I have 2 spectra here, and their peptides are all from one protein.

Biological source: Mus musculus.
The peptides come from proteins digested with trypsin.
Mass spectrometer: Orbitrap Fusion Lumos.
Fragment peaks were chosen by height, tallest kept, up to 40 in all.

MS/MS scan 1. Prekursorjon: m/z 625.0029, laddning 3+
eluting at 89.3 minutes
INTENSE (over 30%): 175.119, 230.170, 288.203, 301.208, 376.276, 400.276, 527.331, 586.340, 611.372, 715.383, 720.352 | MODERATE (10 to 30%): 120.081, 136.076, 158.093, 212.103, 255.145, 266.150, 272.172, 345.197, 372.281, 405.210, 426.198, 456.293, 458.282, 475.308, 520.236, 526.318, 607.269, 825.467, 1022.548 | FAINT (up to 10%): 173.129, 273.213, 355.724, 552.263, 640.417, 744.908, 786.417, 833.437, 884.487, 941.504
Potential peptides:
1. [TMT6plex]-AVPNVDAGSIISDTER [99%]
Marked peaks: y1-NH3 (158.09), y1 (175.12), internal PN (212.10), intact tag (230.17), a1 (273.21), b1 (301.21), a2 (372.28), b2 (400.28), y3 (405.21), internal PNVD (426.20), y4 (520.24), y5 (607.27), b4 (611.37), y6 (720.35), b6 (825.47), y7 (833.44), b9-H2O (1022.55)
Another precursor seems to contribute: [TMT6plex]-DLQEM[Oxidation]AGDEIAALPR [z=3] - y2 (272.17), y4 (456.29), b2 (458.28), y5 (527.33), b3 (586.34), y6 (640.42), b4 (715.38), y8 (884.49), y9 (941.50)

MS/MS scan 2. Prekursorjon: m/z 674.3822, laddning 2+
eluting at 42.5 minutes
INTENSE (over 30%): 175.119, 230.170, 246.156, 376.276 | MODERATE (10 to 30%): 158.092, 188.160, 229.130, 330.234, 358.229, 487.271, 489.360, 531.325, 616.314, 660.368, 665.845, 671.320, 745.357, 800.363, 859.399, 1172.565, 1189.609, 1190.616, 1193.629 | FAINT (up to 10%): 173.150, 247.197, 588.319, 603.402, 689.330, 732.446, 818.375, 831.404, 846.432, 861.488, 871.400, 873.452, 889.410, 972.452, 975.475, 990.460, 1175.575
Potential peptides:
1. [TMT6plex]-QEEENIK[TMT6plex] [99%]
Marked peaks: intact tag (230.17), a1 (330.23), b1 (358.23), y1 (376.28), b2 (487.27), y2 (489.36), a3 (588.32), y3 (603.40), b3 (616.31), y4 (732.45), b4 (745.36), a5 (831.40), b5 (859.40), y5 (861.49)

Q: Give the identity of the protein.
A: Neurobeachin (Nbea, Q9EPN1).